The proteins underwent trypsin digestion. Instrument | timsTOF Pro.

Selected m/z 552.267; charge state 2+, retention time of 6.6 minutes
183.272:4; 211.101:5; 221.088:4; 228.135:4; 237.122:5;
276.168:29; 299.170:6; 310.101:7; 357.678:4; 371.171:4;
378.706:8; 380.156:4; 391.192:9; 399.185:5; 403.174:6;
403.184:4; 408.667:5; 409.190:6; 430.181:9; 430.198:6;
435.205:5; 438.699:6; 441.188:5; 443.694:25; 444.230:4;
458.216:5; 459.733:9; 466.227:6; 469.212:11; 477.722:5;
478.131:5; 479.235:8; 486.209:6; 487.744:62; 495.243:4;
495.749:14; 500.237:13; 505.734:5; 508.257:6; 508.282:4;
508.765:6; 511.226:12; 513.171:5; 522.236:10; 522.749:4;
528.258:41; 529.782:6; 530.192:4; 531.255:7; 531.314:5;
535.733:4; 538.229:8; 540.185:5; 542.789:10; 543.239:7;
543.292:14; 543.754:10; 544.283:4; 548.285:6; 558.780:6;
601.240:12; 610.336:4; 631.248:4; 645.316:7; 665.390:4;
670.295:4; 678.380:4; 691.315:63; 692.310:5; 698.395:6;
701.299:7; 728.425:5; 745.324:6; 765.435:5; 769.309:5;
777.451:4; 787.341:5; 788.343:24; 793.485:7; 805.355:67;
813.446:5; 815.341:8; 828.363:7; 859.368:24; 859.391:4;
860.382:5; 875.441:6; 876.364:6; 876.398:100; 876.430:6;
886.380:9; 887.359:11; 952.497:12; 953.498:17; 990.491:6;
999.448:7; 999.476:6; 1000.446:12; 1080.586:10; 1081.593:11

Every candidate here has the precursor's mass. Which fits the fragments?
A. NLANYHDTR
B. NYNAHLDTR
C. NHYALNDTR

A, peptide NLANYHDTR.

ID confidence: confident
Assignments:
228.135	b2
276.168	y2
299.170	b3
391.192	y3
403.184	y6(2+)
430.181	y7-NH3(2+)
438.699	y7(2+)
486.209	internal-ANYH
495.243	y8(2+)
511.226	y4-NH3
528.258	y4
543.754	prec-NH3(2+)
691.315	y5
787.341	y6-H2O
788.343	y6-NH3
805.355	y6
828.363	b7
859.368	y7-NH3
876.398	y7